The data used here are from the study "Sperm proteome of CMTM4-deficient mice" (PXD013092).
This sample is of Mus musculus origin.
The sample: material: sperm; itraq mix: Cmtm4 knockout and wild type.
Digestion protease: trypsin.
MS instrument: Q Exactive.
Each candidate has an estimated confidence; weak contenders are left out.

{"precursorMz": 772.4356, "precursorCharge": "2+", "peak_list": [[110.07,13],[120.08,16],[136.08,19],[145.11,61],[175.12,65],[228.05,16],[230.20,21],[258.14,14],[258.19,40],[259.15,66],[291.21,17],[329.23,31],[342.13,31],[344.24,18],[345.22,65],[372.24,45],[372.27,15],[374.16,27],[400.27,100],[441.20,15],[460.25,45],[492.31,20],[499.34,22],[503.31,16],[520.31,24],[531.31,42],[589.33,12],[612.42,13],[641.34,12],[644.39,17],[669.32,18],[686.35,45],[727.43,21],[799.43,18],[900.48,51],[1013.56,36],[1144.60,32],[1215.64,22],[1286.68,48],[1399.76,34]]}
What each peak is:
tag ion 145.11
y1 175.12
a1 230.20
b1 258.19
b2 329.23
internal PED 342.13
y3 345.22
a3 372.27
b3 400.27
internal PEDV 441.20
y4 460.25
a4 503.31
b4 531.31
b5 644.39
y6-NH3 669.32
y6 686.35
b6-H2O 727.43
y7 799.43
y8 900.48
y9 1013.56
y10 1144.60
y11 1215.64
y12 1286.68
Potential peptides:
1. (itraq4)-LAAMLTLPEDVAR | near certain
Molecular formula: C65[13C]3H118N17[15N]O20S; Calculated monoisotopic mass: 1542.8561 Da; Mass error: +0.3 ppm; Backbone bonds with an ion: 10 of 12; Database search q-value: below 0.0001; Protein: [Pyruvate dehydrogenase [acetyl-transferring]]-phosphatase 2, mitochondrial (Pdp2, Q504M2); Residues: 495-507; Taxon: Mus musculus; Measured neutral mass: 1542.857 Da